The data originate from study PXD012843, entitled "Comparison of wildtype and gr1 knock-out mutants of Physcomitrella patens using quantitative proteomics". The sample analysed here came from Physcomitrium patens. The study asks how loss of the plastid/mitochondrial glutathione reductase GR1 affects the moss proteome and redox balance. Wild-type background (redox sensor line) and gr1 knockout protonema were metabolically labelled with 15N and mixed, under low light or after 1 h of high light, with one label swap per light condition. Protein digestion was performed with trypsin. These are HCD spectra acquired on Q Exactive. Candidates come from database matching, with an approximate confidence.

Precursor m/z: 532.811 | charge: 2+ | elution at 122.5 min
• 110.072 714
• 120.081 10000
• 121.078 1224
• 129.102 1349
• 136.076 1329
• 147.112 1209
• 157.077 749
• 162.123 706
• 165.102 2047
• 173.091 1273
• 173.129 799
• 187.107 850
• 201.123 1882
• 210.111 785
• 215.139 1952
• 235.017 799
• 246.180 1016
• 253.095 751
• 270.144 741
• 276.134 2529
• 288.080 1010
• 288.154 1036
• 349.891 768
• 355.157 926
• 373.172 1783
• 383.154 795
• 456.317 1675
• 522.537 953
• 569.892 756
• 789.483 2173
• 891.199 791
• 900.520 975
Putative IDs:
#1 FQAVYPIVK (firm)
Modified residues: none
Elemental formula: C53H81N11O12
Theoretical neutral mass: 1063.6066 Da
Backbone bonds with an ion: 4 of 8
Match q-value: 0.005
Measured neutral mass: 1063.607 Da
Fragment annotation:
147.112 → y1+
246.180 → y2+
456.317 → y4+
789.483 → y7+
276.134 → b2+
129.102 → y1-H2O+
900.520 → y8-NH3+
120.081 → imm F
136.076 → imm Y